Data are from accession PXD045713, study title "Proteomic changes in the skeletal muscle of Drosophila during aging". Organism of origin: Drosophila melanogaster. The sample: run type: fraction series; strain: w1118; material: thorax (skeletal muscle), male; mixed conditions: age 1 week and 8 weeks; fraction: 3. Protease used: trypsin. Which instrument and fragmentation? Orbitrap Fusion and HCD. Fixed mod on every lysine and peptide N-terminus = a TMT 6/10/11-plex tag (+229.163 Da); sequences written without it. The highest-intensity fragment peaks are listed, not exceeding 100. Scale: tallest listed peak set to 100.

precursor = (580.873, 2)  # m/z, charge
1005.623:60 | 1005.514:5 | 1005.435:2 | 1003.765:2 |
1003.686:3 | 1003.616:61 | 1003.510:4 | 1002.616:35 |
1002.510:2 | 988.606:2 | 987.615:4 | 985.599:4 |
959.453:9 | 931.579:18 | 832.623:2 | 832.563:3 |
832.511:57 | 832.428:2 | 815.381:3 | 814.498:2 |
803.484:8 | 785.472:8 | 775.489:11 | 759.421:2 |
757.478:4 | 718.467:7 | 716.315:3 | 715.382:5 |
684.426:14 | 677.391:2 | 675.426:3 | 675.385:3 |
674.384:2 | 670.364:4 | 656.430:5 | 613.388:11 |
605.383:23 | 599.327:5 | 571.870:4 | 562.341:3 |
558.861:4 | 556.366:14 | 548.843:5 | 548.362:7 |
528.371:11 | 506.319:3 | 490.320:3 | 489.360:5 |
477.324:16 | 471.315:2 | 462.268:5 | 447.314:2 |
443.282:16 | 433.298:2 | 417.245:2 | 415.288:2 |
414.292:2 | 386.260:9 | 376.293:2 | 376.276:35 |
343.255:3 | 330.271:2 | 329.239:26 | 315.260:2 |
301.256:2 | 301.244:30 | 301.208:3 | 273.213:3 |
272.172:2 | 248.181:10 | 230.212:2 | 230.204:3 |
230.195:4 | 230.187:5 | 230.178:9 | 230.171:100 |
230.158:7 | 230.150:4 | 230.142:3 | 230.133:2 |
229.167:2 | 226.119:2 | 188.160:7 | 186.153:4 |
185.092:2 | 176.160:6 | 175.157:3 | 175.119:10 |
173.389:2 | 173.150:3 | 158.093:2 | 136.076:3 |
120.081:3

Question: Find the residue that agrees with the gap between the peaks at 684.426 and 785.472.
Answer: The distance between the peaks is 101.046, which fits the residue mass of threonine (T), 101.048.

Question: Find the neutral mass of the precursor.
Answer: Using (m/z − 1.00728) × 2, the mass is 1159.731 Da.

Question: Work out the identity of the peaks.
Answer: 230.171: intact tag, 301.244: a1, 329.239: b1, 376.276: y1, 386.260: b2, 415.288: a3, 443.282: b3, 477.324: y2, 528.371: a4, 548.362: y3, 556.366: b4, 571.870: parent-H2O++, 605.383: y4, 613.388: b5, 656.430: a6, 684.426: b6, 718.467: y5, 757.478: y6-H2O, 775.489: y6, 785.472: b7, 814.498: y7-H2O, 832.511: y7

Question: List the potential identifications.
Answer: VGGLGATK
Chance of being right: 99%

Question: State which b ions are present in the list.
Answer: b1, b2, b3, b4, b5, b6 and b7.

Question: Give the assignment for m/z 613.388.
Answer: Peak m/z 613.388 -> b5: the first 5 residues (VGGLG), charge 1+.

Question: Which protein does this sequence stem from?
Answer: ADP-ribosylation factor GTPase activating protein 3, isoform H (ArfGAP3, A8JNX0), residues 230 to 237.